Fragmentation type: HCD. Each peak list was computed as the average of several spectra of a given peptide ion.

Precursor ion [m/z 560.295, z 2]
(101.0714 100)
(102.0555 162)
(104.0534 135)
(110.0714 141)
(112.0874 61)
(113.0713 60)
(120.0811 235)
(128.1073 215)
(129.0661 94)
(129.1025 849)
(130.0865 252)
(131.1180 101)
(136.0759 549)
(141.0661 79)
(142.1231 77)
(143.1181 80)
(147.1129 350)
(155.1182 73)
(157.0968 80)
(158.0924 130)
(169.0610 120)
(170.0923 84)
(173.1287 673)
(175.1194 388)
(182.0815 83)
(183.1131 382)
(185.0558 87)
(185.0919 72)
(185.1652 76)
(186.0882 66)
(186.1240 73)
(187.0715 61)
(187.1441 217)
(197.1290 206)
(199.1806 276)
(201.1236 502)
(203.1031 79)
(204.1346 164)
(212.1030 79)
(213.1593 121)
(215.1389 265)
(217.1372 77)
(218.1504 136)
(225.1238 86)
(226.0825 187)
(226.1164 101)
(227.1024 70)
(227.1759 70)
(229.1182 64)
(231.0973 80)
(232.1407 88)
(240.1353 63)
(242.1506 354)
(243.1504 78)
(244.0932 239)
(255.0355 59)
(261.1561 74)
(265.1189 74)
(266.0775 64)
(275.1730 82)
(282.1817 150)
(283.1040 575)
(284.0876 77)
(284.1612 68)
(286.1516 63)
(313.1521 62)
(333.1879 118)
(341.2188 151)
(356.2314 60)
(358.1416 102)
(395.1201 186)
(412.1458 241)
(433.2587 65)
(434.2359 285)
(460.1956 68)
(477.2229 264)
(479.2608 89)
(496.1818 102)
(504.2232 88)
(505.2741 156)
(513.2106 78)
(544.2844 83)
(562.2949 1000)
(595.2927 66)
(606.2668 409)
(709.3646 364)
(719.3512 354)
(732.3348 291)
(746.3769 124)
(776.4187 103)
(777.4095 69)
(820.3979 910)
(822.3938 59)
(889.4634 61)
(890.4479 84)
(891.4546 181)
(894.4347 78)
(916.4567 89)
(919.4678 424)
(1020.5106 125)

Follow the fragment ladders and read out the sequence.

Precursor m/z 560.295 at 2+ works out to 1118.575 Da neutral mass.

y series read C-terminus first; origin at water plus a proton (19.018):
y1 175.1194: +156.1016 = R
y? 477.2229: +302.1035 = a gap of unknown composition
y? 606.2668: +129.0439 = E
y? 719.3512: +113.0844 = L/I
y? 820.3979: +101.0467 = T
y? 919.4678: +99.0699 = V
y? 1020.5106: +101.0428 = T
Subtract the last y ion from the whole peptide (MH+): 99.07 = V

That gives VTVTLE{302.1035}R; these steps do not settle the rest. Mass does not tell L from I, so L stands for either.

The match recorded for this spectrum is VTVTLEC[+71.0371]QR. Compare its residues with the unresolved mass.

302.1035: C[+71.0371]Q, 302.105 by calculation
Total: 1118.575 Da calculated, 1118.575 Da from the precursor.

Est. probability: 99%
Peak annotations: 101.0714: immonium Q | 102.0555: immonium E | 112.0874: immonium R-NH3 | 158.0924: y1-NH3 | 173.1287: a2 | 175.1194: y1 | 183.1131: b2-H2O | 201.1236: b2 | 282.1817: b3-H2O | 286.1516: y2-NH3 | 460.1956: y3-NH3 | 477.2229: y3 | 606.2668: y4 | 719.3512: y5 | 820.3979: y6 | 919.4678: y7 | 1020.5106: y8